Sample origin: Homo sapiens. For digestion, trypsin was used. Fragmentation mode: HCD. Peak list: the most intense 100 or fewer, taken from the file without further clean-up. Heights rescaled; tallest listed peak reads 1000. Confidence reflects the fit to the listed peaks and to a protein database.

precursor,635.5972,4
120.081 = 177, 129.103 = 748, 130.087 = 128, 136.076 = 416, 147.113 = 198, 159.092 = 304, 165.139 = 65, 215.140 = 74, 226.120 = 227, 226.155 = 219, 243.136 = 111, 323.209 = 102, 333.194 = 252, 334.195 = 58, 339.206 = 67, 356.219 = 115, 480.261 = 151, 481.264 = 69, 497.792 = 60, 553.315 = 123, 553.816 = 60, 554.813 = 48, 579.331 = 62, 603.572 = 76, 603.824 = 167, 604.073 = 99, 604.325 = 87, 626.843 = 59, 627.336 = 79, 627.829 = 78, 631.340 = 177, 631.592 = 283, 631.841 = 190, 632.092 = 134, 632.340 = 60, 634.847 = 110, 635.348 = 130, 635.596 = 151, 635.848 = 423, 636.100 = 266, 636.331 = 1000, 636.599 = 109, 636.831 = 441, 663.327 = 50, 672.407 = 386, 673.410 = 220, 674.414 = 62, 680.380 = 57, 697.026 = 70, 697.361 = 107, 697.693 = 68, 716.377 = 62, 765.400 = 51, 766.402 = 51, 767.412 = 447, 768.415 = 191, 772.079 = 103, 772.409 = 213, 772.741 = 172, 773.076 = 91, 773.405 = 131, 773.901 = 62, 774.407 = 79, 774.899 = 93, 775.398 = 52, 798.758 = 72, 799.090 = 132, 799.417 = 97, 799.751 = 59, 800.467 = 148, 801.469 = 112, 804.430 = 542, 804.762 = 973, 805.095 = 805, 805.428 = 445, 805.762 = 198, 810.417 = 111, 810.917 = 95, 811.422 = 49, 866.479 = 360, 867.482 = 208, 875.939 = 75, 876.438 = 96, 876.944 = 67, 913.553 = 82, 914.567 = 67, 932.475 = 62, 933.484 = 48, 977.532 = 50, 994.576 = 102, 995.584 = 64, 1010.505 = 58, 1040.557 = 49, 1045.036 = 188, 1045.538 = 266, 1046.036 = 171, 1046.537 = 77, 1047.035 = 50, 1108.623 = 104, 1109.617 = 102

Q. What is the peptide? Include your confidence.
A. KPPKPQLMANYYNKVSTVFWK, 99%

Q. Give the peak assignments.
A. 147.113 (y1) | 333.194 (y2) | 480.261 (y3) | 579.331 (y4) | 680.380 (y5) | 767.412 (y6) | 866.479 (y7) | 994.576 (y8) | 497.792 (y8++) | 1108.623 (y9) | 554.813 (y9++) | 774.899 (y12++) | 810.417 (y13++) | 875.939 (y14++) | 932.475 (y15++) | 1045.036 (y17++) | 697.026 (y17+++) | 772.079 (y19+++) | 804.430 (y20+++) | 603.572 (y20++++) | 226.155 (b2) | 323.209 (b3) | 553.315 (b10++) | 716.377 (b12++) | 129.103 (y1-H2O) | 130.087 (y1-NH3) | 627.336 (y10-H2O++) | 627.829 (y10-NH3++) | 631.340 (parent-NH3++++) | 635.596 (parent++++) | 226.120 (int. PQ) | 339.206 (int. PQL) | 120.081 (F immonium) | 136.076 (Y immonium) | 159.092 (W immonium) | 334.195 (y2 isotope) | 481.264 (y3 isotope) | 553.816 (b10++ isotope) | 603.824 (y20++++ isotope) | 604.073 (y20++++ 2nd isotope) | 604.325 (y20++++ 3rd isotope) | 631.592 (parent-NH3++++ isotope) | 631.841 (parent-NH3++++ 2nd isotope) | 632.092 (parent-NH3++++ 3rd isotope) | 635.848 (parent++++ isotope) | 636.100 (parent++++ 2nd isotope) | 697.361 (y17+++ isotope) | 697.693 (y17+++ 2nd isotope) | 768.415 (y6 isotope) | 772.409 (y19+++ isotope) | 772.741 (y19+++ 2nd isotope) | 773.076 (y19+++ 3rd isotope) | 775.398 (y12++ isotope) | 804.762 (y20+++ isotope) | 805.095 (y20+++ 2nd isotope) | 805.428 (y20+++ 3rd isotope) | 810.917 (y13++ isotope) | 811.422 (y13++ 2nd isotope) | 867.482 (y7 isotope) | 876.438 (y14++ isotope) | 876.944 (y14++ 2nd isotope) | 995.584 (y8 isotope) | 1045.538 (y17++ isotope) | 1046.036 (y17++ 2nd isotope) | 1046.537 (y17++ 3rd isotope) | 1109.617 (y9 isotope)